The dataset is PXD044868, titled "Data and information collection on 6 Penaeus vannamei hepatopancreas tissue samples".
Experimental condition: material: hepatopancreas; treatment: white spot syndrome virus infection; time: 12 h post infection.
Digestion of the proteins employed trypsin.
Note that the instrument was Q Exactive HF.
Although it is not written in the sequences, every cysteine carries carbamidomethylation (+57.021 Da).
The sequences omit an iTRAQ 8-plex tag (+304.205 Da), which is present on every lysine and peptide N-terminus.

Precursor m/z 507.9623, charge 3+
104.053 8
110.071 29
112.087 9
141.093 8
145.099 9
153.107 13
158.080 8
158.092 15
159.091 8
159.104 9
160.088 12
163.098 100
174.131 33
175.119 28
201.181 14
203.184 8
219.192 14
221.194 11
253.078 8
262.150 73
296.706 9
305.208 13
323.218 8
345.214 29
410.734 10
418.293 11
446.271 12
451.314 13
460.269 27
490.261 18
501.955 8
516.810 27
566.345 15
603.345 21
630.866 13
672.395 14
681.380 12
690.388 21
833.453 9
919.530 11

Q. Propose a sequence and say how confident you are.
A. IRDMVIVESR (confident)

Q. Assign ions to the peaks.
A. 262.150: y2 | 345.214: b3++ | 175.119: y1 | 516.810: b6++ | 460.269: b5++ | 603.345: y5 | 490.261: y4 | 158.092: y1-NH3 | 566.345: b7++ | 672.395: b3-NH3 | 630.866: b8++ | 418.293: b1 | 919.530: b5 | 410.734: b4++ | 112.087: imm(R-NH3) | 833.453: y7 | 104.053: imm(M) | 501.955: p-H2O+++

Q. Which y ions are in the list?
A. y1, y2, y4, y5 and y7.

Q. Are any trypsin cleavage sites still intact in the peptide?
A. 1 found, after R2.